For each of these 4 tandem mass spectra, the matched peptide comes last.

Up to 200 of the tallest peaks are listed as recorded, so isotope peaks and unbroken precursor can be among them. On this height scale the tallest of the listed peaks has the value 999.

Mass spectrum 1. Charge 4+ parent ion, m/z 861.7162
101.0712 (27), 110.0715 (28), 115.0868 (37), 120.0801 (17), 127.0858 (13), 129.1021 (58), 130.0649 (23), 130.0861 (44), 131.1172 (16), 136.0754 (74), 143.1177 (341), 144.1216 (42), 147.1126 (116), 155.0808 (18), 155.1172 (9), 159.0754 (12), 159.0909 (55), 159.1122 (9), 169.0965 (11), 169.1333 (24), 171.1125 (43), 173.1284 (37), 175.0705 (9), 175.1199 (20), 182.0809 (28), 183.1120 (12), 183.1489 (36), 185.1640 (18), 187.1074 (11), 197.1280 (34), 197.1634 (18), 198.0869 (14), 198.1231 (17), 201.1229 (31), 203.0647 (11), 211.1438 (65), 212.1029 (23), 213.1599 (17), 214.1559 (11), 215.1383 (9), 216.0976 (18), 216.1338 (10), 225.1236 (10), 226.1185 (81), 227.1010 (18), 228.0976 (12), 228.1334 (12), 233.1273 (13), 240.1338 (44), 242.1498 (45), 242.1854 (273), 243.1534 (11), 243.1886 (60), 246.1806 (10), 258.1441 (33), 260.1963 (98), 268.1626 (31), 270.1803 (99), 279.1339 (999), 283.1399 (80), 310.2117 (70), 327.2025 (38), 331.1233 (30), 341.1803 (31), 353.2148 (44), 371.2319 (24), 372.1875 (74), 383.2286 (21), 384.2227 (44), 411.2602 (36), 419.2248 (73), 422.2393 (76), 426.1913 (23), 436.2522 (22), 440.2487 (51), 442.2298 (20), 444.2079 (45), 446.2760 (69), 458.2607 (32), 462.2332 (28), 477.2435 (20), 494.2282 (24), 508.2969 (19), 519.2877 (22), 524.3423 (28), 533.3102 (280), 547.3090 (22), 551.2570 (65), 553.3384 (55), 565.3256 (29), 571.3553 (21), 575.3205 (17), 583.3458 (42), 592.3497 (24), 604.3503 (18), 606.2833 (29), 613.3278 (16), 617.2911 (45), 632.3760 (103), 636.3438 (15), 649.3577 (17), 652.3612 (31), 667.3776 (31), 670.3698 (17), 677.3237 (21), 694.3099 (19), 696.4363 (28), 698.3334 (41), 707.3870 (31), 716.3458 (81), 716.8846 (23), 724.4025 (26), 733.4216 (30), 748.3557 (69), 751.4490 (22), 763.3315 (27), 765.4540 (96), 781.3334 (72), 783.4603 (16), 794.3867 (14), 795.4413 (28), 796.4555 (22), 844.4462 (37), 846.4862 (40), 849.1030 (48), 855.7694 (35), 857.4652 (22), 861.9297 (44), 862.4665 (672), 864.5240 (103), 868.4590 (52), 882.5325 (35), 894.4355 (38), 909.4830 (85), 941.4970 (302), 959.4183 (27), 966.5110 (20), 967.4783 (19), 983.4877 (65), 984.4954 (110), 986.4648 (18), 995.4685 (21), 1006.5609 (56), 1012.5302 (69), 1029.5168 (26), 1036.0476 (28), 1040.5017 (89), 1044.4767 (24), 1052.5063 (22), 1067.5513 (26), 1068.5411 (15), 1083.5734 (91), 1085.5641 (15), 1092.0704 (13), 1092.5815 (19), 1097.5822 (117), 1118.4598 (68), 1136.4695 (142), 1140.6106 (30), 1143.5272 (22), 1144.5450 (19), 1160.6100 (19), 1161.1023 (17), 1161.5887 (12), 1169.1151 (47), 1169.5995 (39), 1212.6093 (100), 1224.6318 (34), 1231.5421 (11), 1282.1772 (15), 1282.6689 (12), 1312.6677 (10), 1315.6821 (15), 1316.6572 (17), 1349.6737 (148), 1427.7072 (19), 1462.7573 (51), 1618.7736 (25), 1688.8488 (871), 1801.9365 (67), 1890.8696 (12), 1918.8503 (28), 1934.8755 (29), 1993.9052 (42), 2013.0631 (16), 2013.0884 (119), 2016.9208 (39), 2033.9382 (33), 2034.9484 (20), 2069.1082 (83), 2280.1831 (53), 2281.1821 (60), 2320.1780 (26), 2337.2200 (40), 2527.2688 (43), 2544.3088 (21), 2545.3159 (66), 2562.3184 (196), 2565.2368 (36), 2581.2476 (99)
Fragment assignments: y1 (175.1199), y4 (508.2969), y5 (636.3438), y6 (707.3870), y7 (844.4462), y8 (941.4970), y9 (1012.5302), y10 (1083.5734), y11 (1212.6093), y12 (1349.6737), y13 (1462.7573), y15 (1688.8488), y16 (1801.9365), y18++ (1006.5609), y19 (2069.1082), y20++ (1092.0704), y21 (2280.1831), y21++ (1140.6106), y22 (2337.2200), y22++ (1169.1151), y24 (2562.3184), b2 (211.1438), b3 (310.2117), b5 (524.3423), b7 (696.4363), b8 (783.4603), b9 (882.5325), y22-NH3 (2320.1780), y22-NH3++ (1160.6100), y23-NH3++ (1224.6318), y24-H2O (2544.3088), y24-NH3 (2545.3159), b8-H2O (765.4540), b9-H2O (864.5240), a2 (183.1489), precursor-NH3++++ (857.4652), int(AAP) (240.1338), int(ASV) (258.1441), int(PQG) (283.1399), int(PVIT) (411.2602), int(AQYV) (462.2332), int(PEIH) (477.2435), int(PQGPNG) (551.2570), int(PVITTA) (583.3458), int(PNGPLI) (592.3497), int(PEIHEA) (677.3237), Imm-Q (101.0712), Imm-H (110.0715), Imm-Y (136.0754), y20++ isotope (1092.5815), y22-NH3++ isotope (1161.1023), y21 isotope (2281.1821)
Ranking:
- IPVITTASVPQGPNGPLIPEIHEAAPHAQYVAR, almost certain
Calculated mass: 3442.8361 Da
Explained intensity: 32%
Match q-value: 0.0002
Precursor neutral mass: 3442.836 Da

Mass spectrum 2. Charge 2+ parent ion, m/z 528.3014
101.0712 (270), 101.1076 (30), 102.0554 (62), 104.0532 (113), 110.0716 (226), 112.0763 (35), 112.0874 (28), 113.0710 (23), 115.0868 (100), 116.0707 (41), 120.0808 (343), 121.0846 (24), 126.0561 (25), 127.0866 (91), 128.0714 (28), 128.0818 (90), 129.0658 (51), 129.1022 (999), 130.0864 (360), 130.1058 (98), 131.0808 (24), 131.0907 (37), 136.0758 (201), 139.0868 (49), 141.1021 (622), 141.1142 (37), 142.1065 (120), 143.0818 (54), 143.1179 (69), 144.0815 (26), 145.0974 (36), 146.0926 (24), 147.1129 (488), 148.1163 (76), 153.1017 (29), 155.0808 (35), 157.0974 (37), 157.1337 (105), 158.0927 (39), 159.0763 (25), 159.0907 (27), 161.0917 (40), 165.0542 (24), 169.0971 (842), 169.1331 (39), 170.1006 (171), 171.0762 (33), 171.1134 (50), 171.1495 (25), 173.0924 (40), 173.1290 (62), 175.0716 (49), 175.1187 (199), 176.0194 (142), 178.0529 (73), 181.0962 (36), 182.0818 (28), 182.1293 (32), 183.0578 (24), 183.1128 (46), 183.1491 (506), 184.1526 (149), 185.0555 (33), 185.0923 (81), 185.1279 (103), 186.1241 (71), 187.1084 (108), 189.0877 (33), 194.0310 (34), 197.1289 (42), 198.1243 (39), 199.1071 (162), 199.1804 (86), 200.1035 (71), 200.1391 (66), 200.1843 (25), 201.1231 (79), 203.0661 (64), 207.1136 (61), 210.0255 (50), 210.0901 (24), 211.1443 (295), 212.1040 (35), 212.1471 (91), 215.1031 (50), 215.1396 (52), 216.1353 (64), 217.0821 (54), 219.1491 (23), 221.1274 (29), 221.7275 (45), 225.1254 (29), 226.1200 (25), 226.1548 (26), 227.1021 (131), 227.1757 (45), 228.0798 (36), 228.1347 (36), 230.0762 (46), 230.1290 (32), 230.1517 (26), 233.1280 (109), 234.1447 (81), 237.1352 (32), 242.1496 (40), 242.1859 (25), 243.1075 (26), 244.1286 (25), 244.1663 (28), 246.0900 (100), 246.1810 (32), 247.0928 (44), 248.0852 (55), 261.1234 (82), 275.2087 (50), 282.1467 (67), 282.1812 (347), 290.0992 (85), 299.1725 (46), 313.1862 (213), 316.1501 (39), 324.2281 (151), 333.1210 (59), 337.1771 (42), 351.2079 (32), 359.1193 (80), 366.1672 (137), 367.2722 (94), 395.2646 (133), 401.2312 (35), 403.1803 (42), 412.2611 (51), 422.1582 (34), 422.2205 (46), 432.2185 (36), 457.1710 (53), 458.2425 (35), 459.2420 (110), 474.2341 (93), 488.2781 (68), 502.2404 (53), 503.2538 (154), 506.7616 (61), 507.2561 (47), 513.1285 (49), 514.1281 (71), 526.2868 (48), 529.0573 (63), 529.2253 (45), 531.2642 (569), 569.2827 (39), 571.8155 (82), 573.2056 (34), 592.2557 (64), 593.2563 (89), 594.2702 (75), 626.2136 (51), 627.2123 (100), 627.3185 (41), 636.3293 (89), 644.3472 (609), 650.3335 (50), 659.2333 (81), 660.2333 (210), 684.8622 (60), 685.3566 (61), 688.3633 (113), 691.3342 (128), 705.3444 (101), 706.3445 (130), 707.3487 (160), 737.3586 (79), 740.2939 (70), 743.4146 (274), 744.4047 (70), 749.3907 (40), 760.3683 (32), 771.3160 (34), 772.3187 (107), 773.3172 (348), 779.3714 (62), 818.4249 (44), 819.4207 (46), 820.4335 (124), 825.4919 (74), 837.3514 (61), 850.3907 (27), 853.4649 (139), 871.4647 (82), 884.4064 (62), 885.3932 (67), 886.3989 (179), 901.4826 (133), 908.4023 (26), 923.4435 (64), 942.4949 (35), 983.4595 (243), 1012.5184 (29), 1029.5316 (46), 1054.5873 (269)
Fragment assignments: y1 (175.1187), y6 (531.2642), y7 (644.3472), y8 (743.4146), y9 (871.4647), b2 (185.1279), b3 (313.1862), y1-NH3 (158.0927), y7-NH3 (627.3185), a2 (157.1337), Imm-Q (101.0712), Imm-R-NH3 (112.0874)
Ranking:
- LAQVLGGQGGR, highly likely
Calculated mass: 1054.5883 Da
Explained intensity: 13%
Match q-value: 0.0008
Precursor neutral mass: 1054.588 Da

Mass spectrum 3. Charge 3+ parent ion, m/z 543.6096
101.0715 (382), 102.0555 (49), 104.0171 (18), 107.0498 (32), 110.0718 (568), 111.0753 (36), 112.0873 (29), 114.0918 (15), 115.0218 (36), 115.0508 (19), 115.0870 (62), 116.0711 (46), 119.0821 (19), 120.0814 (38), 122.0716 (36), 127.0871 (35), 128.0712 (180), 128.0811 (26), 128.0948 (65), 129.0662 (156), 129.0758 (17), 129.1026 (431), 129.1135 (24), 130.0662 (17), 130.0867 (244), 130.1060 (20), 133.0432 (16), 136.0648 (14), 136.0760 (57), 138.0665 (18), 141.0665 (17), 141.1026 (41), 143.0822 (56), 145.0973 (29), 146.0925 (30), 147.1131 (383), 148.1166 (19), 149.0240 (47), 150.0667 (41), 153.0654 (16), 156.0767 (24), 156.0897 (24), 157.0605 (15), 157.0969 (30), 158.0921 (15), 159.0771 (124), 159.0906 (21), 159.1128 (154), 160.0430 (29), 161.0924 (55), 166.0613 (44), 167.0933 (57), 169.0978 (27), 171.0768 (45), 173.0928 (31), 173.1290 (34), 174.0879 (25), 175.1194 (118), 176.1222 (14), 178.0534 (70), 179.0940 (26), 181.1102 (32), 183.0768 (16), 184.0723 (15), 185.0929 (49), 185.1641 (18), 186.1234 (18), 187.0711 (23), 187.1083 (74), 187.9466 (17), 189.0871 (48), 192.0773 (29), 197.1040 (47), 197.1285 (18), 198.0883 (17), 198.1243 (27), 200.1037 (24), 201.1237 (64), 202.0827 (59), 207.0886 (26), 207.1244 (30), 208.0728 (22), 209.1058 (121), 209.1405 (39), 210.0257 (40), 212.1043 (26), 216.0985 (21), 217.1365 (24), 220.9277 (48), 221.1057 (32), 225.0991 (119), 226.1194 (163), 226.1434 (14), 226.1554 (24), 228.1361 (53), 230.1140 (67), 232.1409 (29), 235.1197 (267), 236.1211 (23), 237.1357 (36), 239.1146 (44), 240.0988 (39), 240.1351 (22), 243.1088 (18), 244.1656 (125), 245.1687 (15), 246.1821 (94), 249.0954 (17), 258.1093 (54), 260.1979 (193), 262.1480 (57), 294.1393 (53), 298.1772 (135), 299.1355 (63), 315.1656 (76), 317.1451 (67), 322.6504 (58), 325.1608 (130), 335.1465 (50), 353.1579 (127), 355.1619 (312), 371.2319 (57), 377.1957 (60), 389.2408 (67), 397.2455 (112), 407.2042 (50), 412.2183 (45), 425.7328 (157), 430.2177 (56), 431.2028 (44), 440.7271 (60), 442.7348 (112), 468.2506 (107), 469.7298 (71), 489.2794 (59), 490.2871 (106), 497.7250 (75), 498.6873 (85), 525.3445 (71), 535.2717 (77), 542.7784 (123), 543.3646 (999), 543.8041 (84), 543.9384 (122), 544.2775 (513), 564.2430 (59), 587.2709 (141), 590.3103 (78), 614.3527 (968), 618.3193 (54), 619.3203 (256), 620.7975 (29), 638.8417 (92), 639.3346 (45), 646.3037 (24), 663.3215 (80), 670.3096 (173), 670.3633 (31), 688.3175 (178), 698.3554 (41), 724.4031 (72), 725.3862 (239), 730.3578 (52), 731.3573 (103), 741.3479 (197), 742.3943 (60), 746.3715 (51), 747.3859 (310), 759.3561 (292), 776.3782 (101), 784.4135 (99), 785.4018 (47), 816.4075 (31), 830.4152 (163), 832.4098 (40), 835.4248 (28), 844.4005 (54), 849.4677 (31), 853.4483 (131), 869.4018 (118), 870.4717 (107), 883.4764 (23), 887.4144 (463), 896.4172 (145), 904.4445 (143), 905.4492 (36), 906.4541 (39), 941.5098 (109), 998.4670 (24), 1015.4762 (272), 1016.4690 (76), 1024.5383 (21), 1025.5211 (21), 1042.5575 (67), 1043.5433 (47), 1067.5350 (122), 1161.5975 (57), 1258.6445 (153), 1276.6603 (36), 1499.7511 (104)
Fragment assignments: y1 (147.1131), y2 (260.1979), y3 (389.2408), y5 (614.3527), y7 (870.4717), y8 (941.5098), y9 (1042.5575), y10++ (590.3103), y11 (1276.6603), y11++ (638.8417), b2 (129.0662), b3 (216.0985), b4 (353.1579), b6 (587.2709), b6++ (294.1393), b7 (688.3175), b8 (759.3561), b9 (887.4144), b10 (1015.4762), b12++ (620.7975), y1-H2O (129.1026), y1-NH3 (130.0867), y3-H2O (371.2319), y6-H2O (724.4031), y6-NH3 (725.3862), y7-NH3 (853.4483), y9-H2O (1024.5383), y9-NH3 (1025.5211), y10-H2O (1161.5975), b3-H2O (198.0883), b4-H2O (335.1465), b7-H2O (670.3096), b8-H2O (741.3479), b9-H2O (869.4018), a2 (101.0715), a4 (325.1608), a8 (731.3573), int(AS-H2O) (141.0665), int(TA-CO) (145.0973), int(AS) (159.0771), int(TA) (173.0928), int(SH-CO) (197.1040), int(QP-CO) (198.1243), int(AQ) (200.1037), int(SH-H2O) (207.0886), int(HP-CO) (207.1244), int(HT-H2O) (221.1057), int(SH) (225.0991), int(QP) (226.1194), int(QE-CO) (230.1140), int(HP) (235.1197), int(HT) (239.1146), int(QE-H2O) (240.0988), int(QE) (258.1093), int(PQE) (355.1619), int(PHTA) (407.2042), int(PQEL) (468.2506), int(PHTAQQ) (663.3215), Imm-E (102.0555), Imm-H (110.0718), Imm-H isotope (111.0753), y1 isotope (148.1166), int(HP) isotope (236.1211)
Ranking:
- GASHPHTAQQPQELK, almost certain
Calculated mass: 1627.8067 Da
Explained intensity: 49%
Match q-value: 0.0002
Precursor neutral mass: 1627.807 Da

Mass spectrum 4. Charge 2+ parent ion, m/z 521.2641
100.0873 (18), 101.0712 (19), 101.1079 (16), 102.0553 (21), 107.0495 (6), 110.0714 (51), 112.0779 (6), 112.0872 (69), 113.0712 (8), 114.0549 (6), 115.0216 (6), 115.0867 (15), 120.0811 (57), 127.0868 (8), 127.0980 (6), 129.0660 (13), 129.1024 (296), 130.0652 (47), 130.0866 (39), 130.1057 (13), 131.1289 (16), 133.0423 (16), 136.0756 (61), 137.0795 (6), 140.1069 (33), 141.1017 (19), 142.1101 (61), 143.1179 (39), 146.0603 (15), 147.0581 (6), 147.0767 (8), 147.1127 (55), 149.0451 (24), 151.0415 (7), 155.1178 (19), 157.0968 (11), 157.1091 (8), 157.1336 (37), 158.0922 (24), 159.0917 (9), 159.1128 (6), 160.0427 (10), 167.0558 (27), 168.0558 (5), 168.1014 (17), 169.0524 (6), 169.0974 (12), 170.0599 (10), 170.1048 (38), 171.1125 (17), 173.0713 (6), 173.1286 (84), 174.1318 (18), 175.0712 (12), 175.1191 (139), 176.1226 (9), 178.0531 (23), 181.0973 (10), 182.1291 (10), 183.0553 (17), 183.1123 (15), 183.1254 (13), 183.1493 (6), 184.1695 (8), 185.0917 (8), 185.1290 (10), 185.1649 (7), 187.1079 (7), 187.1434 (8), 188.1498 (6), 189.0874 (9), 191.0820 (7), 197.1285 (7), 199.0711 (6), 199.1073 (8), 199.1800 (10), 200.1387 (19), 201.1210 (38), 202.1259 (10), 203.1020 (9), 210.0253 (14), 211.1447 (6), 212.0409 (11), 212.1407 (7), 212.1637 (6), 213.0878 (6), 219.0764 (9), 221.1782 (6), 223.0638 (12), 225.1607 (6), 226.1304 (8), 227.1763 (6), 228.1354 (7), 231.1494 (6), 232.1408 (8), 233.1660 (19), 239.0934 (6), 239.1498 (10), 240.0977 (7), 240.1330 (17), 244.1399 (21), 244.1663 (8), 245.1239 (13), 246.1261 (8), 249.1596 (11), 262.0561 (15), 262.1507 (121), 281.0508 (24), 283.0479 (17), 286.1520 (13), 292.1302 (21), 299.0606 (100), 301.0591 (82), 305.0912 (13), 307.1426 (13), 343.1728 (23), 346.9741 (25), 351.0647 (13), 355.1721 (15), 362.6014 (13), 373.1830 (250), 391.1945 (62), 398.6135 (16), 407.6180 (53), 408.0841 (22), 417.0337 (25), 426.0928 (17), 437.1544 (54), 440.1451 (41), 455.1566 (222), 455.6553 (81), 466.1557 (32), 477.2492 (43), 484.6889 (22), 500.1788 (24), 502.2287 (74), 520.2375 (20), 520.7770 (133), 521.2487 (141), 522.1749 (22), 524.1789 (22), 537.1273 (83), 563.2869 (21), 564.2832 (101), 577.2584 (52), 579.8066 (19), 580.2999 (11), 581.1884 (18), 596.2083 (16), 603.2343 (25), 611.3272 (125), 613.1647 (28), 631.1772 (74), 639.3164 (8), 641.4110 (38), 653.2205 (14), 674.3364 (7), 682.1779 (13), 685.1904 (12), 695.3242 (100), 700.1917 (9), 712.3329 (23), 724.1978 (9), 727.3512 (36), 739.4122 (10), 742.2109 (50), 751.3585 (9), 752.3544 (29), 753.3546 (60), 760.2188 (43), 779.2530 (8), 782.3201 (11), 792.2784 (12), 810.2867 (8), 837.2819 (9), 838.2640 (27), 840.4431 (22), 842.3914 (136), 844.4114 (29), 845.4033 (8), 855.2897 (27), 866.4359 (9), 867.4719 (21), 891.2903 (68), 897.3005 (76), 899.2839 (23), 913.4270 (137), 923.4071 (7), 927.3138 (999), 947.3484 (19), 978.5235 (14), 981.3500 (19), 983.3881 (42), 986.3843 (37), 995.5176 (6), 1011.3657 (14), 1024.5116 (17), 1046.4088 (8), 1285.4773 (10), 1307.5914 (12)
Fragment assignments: y1 (147.1127), y4 (477.2492), y5 (564.2832), y6 (695.3242), y7 (842.3914), y8 (913.4270), b2 (200.1387), y1-H2O (129.1024), y1-NH3 (130.0866), b2-H2O (182.1291), b2-NH3 (183.1123), a1 (101.1079), Imm-F (120.0811), Imm-C(cam) (133.0423), y1-H2O isotope (130.1057)
Ranking:
- KAFMSGC[Carbamidomethyl]LK, highly likely
Calculated mass: 1040.5147 Da
Explained intensity: 15%
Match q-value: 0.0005
Precursor neutral mass: 1040.514 Da

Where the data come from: enzyme=trypsin. Note that fragments of known charge are reported as if singly charged.